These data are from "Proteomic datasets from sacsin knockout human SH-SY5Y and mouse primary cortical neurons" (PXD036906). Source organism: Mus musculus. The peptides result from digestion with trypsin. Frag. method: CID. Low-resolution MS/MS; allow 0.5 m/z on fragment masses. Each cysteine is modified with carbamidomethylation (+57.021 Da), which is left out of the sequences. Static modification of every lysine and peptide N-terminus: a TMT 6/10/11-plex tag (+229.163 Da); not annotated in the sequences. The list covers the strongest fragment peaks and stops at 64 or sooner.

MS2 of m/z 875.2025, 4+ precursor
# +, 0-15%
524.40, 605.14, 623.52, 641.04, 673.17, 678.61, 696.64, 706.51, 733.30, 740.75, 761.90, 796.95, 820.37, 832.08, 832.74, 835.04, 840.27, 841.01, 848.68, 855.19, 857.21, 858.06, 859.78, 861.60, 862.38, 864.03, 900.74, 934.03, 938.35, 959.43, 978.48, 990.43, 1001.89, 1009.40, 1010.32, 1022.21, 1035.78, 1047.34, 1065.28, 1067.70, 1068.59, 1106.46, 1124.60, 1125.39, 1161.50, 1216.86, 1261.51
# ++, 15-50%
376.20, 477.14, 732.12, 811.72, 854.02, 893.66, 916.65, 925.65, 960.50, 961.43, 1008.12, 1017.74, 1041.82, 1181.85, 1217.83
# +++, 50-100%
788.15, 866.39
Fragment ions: 376.20 = y1, 477.14 = y2, 605.14 = y3, 696.64 = b9^2, 796.95 = b11^2, 820.37 = y5, 925.65 = b13^2, 961.43 = y7-NH3 or b14^2, 978.48 = y7, 1017.74 = b15^2, 1065.28 = y8, 1125.39 = b17^2, 1181.85 = b18^2 or y20-H2O^2, 1216.86 = b19^2
Peptide: RNENCTLQFEAAWALTNIASGTSQQTK (prob. 99%)
Formula: C144[13C]8H243N41[15N]2O49S; Error: +1.0 ppm; Share of listed intensity explained: 22%; Cleavages seen: 11 of 26; From protein: Importin subunit alpha-7 (Kpna6, O35345); Observed mass: 3496.781 Da